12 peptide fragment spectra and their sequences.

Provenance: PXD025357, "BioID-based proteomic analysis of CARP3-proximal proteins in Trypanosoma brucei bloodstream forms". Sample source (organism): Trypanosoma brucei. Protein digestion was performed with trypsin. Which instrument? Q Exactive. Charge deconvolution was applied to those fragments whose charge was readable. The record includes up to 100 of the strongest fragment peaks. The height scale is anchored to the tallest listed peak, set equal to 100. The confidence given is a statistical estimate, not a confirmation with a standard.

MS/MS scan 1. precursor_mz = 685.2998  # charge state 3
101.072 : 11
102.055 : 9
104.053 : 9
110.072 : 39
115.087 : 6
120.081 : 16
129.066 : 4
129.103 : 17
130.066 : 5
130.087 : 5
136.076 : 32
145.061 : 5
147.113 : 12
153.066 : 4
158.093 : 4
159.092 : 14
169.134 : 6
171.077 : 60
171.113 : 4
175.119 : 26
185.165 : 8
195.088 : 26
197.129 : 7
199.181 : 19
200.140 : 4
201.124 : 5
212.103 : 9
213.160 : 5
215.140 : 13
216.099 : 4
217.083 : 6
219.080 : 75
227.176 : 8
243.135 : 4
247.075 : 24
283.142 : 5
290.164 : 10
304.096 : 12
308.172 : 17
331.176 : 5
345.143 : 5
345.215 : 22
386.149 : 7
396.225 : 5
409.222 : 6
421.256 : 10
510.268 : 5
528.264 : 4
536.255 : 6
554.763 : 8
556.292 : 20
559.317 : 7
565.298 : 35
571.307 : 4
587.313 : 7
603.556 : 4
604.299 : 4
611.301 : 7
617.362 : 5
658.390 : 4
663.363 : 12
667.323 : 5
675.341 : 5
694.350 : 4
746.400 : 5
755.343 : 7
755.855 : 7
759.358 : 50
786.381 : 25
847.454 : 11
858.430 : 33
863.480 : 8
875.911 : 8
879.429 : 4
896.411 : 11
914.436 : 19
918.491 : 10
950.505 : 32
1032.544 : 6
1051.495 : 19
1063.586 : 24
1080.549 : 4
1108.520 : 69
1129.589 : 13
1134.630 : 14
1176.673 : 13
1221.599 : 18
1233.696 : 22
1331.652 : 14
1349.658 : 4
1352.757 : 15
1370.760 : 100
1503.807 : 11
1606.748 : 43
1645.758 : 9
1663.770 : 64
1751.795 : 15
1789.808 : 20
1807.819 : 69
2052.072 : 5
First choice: DMGSGPC[+57.0215]QIGHQTEFSFR [confident]
Modified residues: carbamidomethylation on C7
Monoisotopic mass: 2052.8782 Da
Interpreted peaks: 101.072 is Q immonium, 102.055 is E immonium, 104.053 is M immonium, 110.072 is H immonium, 120.081 is F immonium, 145.061 is int. GS, 158.093 is y1-NH3, 171.113 is int. IG, 175.119 is y1, 195.088 is int. GH, 219.080 is a2, 247.075 is b2, 304.096 is b3, 308.172 is int. IGH, 386.149 is int. PC[+57.0215]Q, 409.222 is y3, 554.763 is y9 2+, 556.292 is y4, 611.301 is y10 2+, 667.323 is y5-H2O, 675.341 is y11 2+, 755.343 is y12 2+, 786.381 is y6, 875.911 is y15 2+, 914.436 is y7, 1051.495 is y8, 1108.520 is y9, 1221.599 is y10, 1331.652 is y11-H2O, 1349.658 is y11, 1606.748 is y13, 1645.758 is y14-H2O, 1663.770 is y14, 1789.808 is y16-H2O, 1807.819 is y16

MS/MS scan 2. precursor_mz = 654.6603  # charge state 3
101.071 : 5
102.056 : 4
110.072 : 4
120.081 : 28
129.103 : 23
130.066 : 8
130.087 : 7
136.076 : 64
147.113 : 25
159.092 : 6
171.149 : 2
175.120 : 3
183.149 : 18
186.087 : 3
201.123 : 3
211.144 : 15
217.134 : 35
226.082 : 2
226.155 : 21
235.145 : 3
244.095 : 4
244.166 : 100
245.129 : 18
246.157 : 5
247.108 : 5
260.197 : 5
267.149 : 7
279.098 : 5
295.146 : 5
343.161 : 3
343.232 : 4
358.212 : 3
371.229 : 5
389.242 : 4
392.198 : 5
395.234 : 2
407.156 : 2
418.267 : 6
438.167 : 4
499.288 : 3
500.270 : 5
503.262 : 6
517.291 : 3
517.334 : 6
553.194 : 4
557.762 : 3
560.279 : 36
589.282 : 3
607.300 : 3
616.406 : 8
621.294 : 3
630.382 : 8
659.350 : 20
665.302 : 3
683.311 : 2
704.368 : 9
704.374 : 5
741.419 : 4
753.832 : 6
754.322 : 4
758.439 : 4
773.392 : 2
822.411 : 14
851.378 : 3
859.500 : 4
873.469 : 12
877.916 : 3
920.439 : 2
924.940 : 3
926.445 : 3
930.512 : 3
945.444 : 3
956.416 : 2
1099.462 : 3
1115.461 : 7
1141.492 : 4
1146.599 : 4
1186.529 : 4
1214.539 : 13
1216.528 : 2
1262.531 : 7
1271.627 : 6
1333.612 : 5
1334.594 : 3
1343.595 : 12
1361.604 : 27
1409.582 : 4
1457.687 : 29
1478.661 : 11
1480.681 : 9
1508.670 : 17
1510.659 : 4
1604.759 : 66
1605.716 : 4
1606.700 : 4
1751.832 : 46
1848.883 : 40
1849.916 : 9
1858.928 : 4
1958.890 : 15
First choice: LPFFGETTYRDEYVPK [confident]
Modified residues: none
Monoisotopic mass: 1960.9571 Da
Interpreted peaks: 102.056 is E immonium, 120.081 is F immonium, 129.103 is y1-H2O, 130.087 is y1-NH3, 136.076 is Y immonium, 147.113 is y1, 183.149 is a2, 211.144 is b2, 217.134 is int. PF-CO, 226.155 is y2-H2O, 244.166 is y2, 245.129 is int. PF, 267.149 is int. FF-CO, 295.146 is int. FF, 343.232 is y3, 358.212 is b3, 392.198 is int. PFF, 924.940 is y15 2+, 1271.627 is y10, 1457.687 is y12, 1604.759 is y13, 1751.832 is y14, 1848.883 is y15

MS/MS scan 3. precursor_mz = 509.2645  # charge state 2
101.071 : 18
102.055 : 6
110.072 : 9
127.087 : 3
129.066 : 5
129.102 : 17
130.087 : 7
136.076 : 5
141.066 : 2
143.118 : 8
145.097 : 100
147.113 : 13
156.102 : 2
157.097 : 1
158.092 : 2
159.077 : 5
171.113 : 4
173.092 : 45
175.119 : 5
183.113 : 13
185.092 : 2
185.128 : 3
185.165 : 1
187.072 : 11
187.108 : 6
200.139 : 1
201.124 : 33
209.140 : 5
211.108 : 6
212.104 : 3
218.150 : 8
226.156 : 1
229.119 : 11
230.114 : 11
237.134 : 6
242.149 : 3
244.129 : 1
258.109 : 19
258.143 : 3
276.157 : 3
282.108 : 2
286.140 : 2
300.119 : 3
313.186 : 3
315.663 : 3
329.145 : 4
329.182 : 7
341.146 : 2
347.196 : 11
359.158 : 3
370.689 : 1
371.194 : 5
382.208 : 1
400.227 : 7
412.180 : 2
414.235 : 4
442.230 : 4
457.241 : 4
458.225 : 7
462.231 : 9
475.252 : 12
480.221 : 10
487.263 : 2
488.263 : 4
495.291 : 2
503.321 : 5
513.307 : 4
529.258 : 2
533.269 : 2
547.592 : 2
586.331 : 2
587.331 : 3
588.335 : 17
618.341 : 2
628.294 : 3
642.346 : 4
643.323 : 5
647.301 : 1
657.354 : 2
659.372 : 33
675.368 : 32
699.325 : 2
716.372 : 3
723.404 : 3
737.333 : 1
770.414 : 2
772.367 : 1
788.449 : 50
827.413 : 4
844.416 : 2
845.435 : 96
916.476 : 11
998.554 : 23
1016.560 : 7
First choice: TAGEALQEAK [confident]
Modified residues: none
Monoisotopic mass: 1016.5138 Da
Interpreted peaks: 101.071 is Q immonium, 102.055 is E immonium, 129.066 is int. AG, 129.102 is y1-H2O, 130.087 is y1-NH3, 145.097 is a2, 147.113 is y1, 159.077 is int. GE-CO, 173.092 is b2, 185.128 is int. AL, 187.072 is int. GE, 200.139 is y2-H2O, 201.124 is y2-NH3, 212.104 is b3-H2O, 218.150 is y2, 230.114 is b3, 242.149 is int. LQ, 258.109 is int. QE, 313.186 is int. ALQ, 329.145 is int. QEA, 329.182 is y3-H2O, 341.146 is b4-H2O, 347.196 is y3, 359.158 is b4, 371.194 is int. LQE, 412.180 is b5-H2O, 442.230 is int. EALQ, 457.241 is y4-H2O, 458.225 is y4-NH3, 475.252 is y4, 588.335 is y5, 642.346 is y6-NH3, 659.372 is y6, 845.435 is y8, 916.476 is y9

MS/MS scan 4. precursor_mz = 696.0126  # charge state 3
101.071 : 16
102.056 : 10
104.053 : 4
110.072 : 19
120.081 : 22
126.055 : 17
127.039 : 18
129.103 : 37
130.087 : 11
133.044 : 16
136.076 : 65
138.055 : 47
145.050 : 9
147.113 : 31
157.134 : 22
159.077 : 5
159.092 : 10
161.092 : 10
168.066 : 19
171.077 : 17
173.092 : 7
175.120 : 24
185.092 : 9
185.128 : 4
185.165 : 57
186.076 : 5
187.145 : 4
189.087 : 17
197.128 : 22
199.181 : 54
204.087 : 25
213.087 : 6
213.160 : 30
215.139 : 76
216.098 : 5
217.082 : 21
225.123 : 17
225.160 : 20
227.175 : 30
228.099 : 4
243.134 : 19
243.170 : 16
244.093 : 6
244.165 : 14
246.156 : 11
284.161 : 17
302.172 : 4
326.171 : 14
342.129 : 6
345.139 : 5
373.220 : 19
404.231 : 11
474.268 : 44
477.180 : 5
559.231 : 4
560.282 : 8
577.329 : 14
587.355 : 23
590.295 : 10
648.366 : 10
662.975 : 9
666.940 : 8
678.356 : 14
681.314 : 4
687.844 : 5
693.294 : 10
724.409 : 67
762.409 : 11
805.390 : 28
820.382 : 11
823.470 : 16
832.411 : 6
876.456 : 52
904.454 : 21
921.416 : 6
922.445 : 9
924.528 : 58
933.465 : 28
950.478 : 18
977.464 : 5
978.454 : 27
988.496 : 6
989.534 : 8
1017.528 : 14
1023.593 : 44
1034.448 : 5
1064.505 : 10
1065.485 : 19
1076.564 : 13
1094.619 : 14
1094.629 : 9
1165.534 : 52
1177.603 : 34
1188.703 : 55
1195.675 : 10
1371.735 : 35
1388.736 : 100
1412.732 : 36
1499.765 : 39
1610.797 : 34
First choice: ELTDQSGC[+57.0215]TAVTVHITPTR [confident]
Modified residues: carbamidomethylation on C8
Monoisotopic mass: 2085.0161 Da
Interpreted peaks: 101.071 is Q immonium, 102.056 is a1, 110.072 is H immonium, 133.044 is C(cam) immonium, 175.120 is y1, 215.139 is a2, 225.123 is b2-H2O, 243.134 is b2, 326.171 is b3-H2O, 345.139 is int. TDQ, 373.220 is y3, 474.268 is y4, 587.355 is y5, 678.356 is y12 2+, 724.409 is y6, 823.470 is y7, 922.445 is y17 2+, 924.528 is y8, 1023.593 is y9, 1094.629 is y10, 1195.675 is y11, 1412.732 is y13, 1499.765 is y14, 1610.797 is y15-NH3

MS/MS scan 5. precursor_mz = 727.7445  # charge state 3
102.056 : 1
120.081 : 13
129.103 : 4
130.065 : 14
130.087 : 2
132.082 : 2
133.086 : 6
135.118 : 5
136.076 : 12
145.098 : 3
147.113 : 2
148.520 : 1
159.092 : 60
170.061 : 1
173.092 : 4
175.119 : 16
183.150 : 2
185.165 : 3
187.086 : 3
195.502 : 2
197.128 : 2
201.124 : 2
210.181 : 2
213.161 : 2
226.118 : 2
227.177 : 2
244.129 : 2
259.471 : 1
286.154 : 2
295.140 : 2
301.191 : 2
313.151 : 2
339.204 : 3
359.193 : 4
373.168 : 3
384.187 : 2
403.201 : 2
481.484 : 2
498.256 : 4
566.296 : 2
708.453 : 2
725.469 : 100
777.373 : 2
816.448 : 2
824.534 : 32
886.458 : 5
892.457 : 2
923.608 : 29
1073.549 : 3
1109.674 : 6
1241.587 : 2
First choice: TAASAVQSAVWWVVPQLIVR [probable]
Modified residues: none
Monoisotopic mass: 2180.2106 Da
Interpreted peaks: 145.098 is a2, 159.092 is W immonium, 173.092 is b2, 175.119 is y1, 185.165 is int. IV-CO, 197.128 is int. VP, 213.161 is int. IV, 226.118 is b3-H2O, 227.177 is int. LI, 244.129 is b3, 286.154 is int. VW, 313.151 is b4-H2O, 339.204 is int. PQL, 373.168 is int. WW, 384.187 is b5-H2O, 725.469 is y6, 824.534 is y7, 886.458 is b10, 923.608 is y8, 1109.674 is y9, 1241.587 is b12-NH3

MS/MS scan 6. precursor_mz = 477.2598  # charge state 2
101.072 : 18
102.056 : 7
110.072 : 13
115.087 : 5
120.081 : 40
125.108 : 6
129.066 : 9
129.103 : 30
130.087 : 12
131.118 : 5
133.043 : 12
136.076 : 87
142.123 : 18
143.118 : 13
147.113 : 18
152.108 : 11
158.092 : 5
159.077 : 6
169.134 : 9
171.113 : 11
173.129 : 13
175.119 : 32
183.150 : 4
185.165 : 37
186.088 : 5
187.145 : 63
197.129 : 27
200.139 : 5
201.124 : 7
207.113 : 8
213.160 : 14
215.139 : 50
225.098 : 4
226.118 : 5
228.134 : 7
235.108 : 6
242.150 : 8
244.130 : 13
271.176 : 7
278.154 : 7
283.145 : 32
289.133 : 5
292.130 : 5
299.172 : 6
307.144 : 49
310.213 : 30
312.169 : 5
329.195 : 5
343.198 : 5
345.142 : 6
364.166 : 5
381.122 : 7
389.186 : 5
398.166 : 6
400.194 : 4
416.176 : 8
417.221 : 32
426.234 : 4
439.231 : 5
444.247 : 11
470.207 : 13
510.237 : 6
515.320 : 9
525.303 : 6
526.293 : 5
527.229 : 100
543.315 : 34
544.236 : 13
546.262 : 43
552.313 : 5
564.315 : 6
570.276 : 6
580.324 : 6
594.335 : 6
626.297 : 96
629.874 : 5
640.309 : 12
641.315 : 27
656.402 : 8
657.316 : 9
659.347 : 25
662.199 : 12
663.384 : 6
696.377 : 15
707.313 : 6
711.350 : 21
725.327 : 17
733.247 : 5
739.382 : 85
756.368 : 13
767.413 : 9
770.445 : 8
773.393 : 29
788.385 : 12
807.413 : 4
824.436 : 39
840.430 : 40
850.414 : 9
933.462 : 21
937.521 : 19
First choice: LTIVGYC[+57.0215]K [confident]
Modified residues: carbamidomethylation on C7
Monoisotopic mass: 952.5052 Da
Interpreted peaks: 129.103 is y1-H2O, 130.087 is y1-NH3, 133.043 is C(cam) immonium, 136.076 is Y immonium, 147.113 is y1, 187.145 is a2, 197.129 is b2-H2O, 215.139 is b2, 289.133 is y2-H2O, 307.144 is y2, 310.213 is b3-H2O, 381.122 is int. GYC[+57.0215], 470.207 is y3, 527.229 is y4, 626.297 is y5, 739.382 is y6, 807.413 is b7, 840.430 is y7

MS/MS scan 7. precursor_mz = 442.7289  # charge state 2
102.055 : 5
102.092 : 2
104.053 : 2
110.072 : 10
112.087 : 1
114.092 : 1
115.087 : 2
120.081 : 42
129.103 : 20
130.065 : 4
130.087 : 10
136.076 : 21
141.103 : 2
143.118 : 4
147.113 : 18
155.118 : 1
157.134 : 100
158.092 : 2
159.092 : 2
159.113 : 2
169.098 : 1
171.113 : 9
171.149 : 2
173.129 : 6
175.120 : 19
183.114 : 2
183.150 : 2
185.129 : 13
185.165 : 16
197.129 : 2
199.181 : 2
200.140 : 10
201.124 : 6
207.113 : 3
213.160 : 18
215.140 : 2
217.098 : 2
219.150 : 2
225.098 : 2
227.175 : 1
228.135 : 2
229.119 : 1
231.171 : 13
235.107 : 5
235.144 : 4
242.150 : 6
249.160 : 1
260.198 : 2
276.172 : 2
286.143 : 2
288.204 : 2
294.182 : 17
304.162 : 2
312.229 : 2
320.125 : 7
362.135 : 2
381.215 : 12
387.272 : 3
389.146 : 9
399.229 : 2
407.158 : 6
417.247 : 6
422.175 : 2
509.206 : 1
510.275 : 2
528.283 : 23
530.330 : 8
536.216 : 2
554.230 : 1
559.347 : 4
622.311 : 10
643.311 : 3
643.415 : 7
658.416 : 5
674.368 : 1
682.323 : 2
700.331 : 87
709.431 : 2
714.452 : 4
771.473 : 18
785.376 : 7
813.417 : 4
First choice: AIGDFSFK [confident]
Modified residues: none
Monoisotopic mass: 883.4440 Da
Interpreted peaks: 120.081 is F immonium, 129.103 is y1-H2O, 130.087 is y1-NH3, 143.118 is int. IG-CO, 147.113 is y1, 157.134 is a2, 171.113 is int. IG, 185.129 is b2, 207.113 is int. FS-CO, 217.098 is int. FS-H2O, 235.107 is int. FS, 242.150 is b3, 276.172 is y2-H2O, 286.143 is int. IGD, 294.182 is y2, 320.125 is int. GDF, 381.215 is y3, 407.158 is int. GDFS, 510.275 is y4-H2O, 528.283 is y4, 643.311 is y5, 682.323 is y6-H2O, 700.331 is y6, 813.417 is y7

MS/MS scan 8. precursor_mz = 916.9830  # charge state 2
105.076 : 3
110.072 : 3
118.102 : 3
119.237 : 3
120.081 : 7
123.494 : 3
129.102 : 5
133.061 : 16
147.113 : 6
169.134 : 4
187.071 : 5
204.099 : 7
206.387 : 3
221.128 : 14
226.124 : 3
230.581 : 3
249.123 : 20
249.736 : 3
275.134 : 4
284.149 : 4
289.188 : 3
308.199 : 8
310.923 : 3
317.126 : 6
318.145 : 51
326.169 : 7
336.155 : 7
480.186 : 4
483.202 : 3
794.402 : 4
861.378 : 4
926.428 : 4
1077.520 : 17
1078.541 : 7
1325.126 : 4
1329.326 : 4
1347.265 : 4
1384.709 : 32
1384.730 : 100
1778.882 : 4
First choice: TFSIPPLPWGYDGLAAK [probable]
Modified residues: none
Monoisotopic mass: 1831.9509 Da
Interpreted peaks: 120.081 is F immonium, 129.102 is y1-H2O, 147.113 is y1, 221.128 is a2, 249.123 is b2, 289.188 is y3, 308.199 is int. IPP, 318.145 is b3-H2O, 336.155 is b3, 794.402 is y8, 1384.730 is y13

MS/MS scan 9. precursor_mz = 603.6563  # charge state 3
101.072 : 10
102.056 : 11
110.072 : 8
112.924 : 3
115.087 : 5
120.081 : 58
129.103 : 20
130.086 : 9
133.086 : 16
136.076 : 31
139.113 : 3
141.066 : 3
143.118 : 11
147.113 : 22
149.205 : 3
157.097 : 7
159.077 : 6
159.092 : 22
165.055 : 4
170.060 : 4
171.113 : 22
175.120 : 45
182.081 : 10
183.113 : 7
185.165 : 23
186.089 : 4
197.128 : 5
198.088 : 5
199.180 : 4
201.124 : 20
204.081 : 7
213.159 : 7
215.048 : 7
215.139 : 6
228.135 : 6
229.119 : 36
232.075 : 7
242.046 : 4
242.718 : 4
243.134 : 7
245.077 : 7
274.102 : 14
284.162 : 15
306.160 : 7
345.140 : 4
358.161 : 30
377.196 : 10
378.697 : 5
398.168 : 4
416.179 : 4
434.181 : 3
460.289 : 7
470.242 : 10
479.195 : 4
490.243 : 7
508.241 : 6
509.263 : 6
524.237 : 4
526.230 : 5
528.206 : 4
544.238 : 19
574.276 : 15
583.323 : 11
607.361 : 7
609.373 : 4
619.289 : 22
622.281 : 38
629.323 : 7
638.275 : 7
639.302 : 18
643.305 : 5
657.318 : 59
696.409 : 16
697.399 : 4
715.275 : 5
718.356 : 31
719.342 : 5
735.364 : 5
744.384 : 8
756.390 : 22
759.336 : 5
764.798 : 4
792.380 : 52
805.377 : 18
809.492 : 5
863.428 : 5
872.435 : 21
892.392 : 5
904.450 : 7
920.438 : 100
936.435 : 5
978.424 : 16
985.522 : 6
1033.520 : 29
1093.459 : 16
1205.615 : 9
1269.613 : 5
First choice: AC[+57.0215]GLLEDIQILLDAHK [probable]
Modified residues: carbamidomethylation on C2
Monoisotopic mass: 1807.9502 Da
Interpreted peaks: 101.072 is Q immonium, 102.056 is E immonium, 110.072 is H immonium, 129.103 is y1-H2O, 130.086 is y1-NH3, 147.113 is y1, 204.081 is a2, 232.075 is b2, 470.242 is y4, 583.323 is y5, 696.409 is y6, 759.336 is b7, 809.492 is y7, 872.435 is b8

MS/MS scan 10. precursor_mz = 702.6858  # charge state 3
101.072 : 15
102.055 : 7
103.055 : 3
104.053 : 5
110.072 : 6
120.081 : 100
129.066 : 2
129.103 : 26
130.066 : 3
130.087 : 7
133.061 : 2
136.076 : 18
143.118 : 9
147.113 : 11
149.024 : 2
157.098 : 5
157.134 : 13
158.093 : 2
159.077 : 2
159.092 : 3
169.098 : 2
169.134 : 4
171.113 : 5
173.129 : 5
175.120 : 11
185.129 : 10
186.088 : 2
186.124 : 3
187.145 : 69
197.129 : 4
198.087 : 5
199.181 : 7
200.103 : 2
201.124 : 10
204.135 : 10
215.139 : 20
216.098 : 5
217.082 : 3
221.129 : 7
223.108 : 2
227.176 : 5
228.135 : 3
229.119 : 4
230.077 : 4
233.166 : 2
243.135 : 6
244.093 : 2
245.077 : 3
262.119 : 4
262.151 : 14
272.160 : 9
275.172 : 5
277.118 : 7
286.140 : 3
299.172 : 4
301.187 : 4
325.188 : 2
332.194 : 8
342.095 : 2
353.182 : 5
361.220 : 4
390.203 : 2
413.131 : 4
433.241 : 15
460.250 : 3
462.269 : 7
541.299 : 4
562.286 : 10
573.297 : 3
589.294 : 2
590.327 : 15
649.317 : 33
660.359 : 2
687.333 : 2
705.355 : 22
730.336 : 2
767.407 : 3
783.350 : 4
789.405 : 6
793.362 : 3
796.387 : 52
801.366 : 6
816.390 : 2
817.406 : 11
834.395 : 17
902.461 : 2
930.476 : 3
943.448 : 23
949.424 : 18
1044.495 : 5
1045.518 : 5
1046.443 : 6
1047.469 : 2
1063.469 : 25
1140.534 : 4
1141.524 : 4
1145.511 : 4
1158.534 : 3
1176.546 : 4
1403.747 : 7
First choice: VAQELFELLNDEDQTVSR [confident]
Modified residues: none
Monoisotopic mass: 2105.0277 Da
Interpreted peaks: 101.072 is Q immonium, 102.055 is E immonium, 120.081 is F immonium, 143.118 is a2, 158.093 is y1-NH3, 171.113 is b2, 175.120 is y1, 262.151 is y2, 299.172 is b3, 353.182 is y6 2+, 361.220 is y3, 390.203 is int. ELF, 462.269 is y4, 541.299 is b5, 573.297 is y5-NH3, 590.327 is y5, 705.355 is y6, 816.390 is y7-H2O, 817.406 is b7, 834.395 is y7, 949.424 is y8, 1046.443 is y9-NH3, 1063.469 is y9, 1158.534 is y10-H2O, 1176.546 is y10

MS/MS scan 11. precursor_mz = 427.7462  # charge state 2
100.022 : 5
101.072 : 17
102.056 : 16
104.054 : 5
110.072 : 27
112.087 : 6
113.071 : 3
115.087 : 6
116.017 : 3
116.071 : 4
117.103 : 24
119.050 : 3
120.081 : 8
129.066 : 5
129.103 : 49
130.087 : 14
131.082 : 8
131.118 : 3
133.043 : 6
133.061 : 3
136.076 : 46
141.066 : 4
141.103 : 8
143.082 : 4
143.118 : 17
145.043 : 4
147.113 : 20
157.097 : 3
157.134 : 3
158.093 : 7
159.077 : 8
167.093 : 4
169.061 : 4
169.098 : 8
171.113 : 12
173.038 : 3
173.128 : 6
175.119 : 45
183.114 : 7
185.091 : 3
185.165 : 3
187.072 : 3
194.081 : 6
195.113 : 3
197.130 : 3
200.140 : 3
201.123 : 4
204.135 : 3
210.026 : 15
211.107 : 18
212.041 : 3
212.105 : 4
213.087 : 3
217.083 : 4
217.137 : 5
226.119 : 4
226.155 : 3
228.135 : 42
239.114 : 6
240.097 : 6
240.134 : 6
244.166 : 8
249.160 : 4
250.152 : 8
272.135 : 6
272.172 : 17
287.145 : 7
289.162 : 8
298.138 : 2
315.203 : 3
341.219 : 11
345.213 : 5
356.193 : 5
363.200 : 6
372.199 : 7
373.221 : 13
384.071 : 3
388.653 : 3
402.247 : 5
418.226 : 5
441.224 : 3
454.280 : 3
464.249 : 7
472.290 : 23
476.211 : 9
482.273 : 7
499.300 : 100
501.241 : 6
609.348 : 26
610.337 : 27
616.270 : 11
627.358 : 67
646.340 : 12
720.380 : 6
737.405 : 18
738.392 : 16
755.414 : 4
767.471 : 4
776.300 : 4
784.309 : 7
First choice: VQQPLNR [confident]
Modified residues: none
Monoisotopic mass: 853.4770 Da
Interpreted peaks: 101.072 is Q immonium, 112.087 is R-NH3 immonium, 158.093 is y1-NH3, 175.119 is y1, 200.140 is a2, 211.107 is b2-NH3, 228.135 is b2, 250.152 is y4 2+, 272.135 is y2-NH3, 289.162 is y2, 356.193 is b3, 402.247 is y3, 482.273 is y4-NH3, 499.300 is y4, 610.337 is y5-NH3, 627.358 is y5, 738.392 is y6-NH3, 755.414 is y6

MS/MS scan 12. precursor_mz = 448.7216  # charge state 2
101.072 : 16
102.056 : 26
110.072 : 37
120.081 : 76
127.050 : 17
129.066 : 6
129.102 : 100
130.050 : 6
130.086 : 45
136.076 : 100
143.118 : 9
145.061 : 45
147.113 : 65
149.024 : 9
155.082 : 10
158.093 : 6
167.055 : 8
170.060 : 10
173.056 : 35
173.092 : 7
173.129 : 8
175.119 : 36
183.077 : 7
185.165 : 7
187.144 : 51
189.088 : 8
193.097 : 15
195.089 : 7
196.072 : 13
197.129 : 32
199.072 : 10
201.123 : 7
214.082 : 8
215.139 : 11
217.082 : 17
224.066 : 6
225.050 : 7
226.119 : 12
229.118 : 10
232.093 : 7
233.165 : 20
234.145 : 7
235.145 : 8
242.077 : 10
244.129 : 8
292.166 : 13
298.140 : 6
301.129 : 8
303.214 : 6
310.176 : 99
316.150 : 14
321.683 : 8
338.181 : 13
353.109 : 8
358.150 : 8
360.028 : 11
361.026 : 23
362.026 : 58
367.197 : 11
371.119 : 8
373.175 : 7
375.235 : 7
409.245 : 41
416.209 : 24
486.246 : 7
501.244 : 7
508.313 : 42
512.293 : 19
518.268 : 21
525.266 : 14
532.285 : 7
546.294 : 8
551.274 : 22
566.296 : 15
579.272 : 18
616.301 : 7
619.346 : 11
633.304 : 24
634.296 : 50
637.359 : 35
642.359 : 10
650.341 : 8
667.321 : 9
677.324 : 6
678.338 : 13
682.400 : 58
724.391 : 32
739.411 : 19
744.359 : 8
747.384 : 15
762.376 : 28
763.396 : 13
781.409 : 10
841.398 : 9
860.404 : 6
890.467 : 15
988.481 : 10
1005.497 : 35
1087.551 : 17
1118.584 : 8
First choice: DGSEVVYK [confident]
Modified residues: none
Monoisotopic mass: 895.4287 Da
Interpreted peaks: 102.056 is E immonium, 129.102 is y1-H2O, 130.086 is y1-NH3, 136.076 is Y immonium, 145.061 is a2, 147.113 is y1, 173.056 is b2, 232.093 is a3, 242.077 is b3-H2O, 292.166 is y2-H2O, 298.140 is int. SEV-H2O, 310.176 is y2, 316.150 is int. SEV, 371.119 is b4-H2O, 373.175 is int. GSEV, 409.245 is y3, 508.313 is y4, 619.346 is y5-H2O, 637.359 is y5, 724.391 is y6, 763.396 is y7-H2O, 781.409 is y7